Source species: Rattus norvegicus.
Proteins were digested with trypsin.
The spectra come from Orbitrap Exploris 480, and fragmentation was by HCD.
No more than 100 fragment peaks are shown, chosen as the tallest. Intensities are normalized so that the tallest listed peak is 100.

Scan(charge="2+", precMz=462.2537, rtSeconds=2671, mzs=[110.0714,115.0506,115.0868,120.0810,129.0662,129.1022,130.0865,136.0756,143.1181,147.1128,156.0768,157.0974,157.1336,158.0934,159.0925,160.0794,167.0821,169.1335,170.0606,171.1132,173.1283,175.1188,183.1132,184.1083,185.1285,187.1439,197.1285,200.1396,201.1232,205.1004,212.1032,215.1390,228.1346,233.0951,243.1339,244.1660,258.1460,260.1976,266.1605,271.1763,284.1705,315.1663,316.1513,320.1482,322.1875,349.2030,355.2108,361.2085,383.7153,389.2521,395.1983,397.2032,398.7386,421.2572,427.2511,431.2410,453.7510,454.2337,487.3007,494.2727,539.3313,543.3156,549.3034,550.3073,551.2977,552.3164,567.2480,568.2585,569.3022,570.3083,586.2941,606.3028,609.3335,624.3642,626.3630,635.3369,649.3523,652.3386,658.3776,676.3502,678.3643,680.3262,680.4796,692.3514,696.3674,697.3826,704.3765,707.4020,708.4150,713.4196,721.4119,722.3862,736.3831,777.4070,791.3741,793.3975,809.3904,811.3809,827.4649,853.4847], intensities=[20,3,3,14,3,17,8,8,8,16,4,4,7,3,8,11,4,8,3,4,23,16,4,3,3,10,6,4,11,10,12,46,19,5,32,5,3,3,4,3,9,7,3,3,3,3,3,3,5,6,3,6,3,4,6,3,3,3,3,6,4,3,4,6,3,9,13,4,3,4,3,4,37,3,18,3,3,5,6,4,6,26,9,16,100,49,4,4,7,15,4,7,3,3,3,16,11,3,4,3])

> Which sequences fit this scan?
  GGISGYTLR (confidence 99%)

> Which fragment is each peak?
y1 = 175.1188 | y3 = 389.2521 | y4 = 552.3164 | y5 = 609.3335 | y6 = 696.3674 | b2 = 115.0506 | b3 = 228.1346 | b4 = 315.1663 | y1-NH3 = 158.0934 | y2-NH3 = 271.1763 | y6-H2O = 678.3643 | a3 = 200.1396 | GIS internal = 258.1460 | imm(Y) = 136.0756

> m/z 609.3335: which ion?
m/z 609.3335 is y5: the last 5 residues (GYTLR), charge 1+.

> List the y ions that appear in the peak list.
y1, y3, y4, y5 and y6.